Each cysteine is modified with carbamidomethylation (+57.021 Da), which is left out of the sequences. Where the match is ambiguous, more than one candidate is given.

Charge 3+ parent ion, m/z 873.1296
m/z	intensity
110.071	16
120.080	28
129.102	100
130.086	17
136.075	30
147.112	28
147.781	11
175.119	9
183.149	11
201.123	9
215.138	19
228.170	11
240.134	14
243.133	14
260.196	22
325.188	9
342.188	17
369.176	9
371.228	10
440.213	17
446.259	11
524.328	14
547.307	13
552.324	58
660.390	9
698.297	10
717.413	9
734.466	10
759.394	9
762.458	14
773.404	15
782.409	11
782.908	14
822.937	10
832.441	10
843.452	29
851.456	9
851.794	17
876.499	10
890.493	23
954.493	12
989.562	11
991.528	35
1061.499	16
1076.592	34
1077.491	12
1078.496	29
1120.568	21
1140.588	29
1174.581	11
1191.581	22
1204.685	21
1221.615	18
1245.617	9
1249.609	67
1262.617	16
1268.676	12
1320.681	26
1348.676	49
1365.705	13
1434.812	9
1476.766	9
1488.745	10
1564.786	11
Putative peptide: GQRPIPINDEEVKSVFM[Oxidation]LTGEIK selected as M+1
Chance of being right: 0.90
Modified residues: oxidation on M17 | Calculated monoisotopic mass: 2615.3629 Da | Explained intensity: 73% | Bonds covered: 17 of 22 | Neutral mass: 2616.367 Da (M+1 peak)
Ions assigned:
ion	m/z
F immonium	120.080
y1-H2O	129.102
y1-NH3	130.086
y1	147.112
internal-LT	215.138
internal-VK	228.170
internal-EI	243.133
y2	260.196
b6 2+	325.188
b3	342.188
y3-H2O	371.228
internal-PIND	440.213
y4	446.259
a5	524.328
y5	547.307
b5	552.324
y6	660.390
internal-PINDEE	698.297
a7	734.466
b7	762.458
b14-H2O 2+	773.404
b14 2+	782.409
b14 2+ 13C	782.908
b15-H2O 2+	822.937
parent-CH4SO 3+	851.456
parent-CH4SO 3+ 13C	851.794
b8	876.499
y8-CH4SO	890.493
y8	954.493
y9-CH4SO	989.562
b9	991.528
y10-CH4SO	1076.592
b10	1120.568
y10	1140.588
y11-CH4SO	1204.685
a11	1221.615
b11	1249.609
y11	1268.676
a12	1320.681
b12	1348.676
b13	1476.766

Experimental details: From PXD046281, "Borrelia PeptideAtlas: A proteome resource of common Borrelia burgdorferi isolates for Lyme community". organism=Borreliella burgdorferi. Recorded for this sample: run type: fraction series; strain: B31-5A4; extract: total proteome, high pH reversed-phase fractionation; fraction: fraction 7.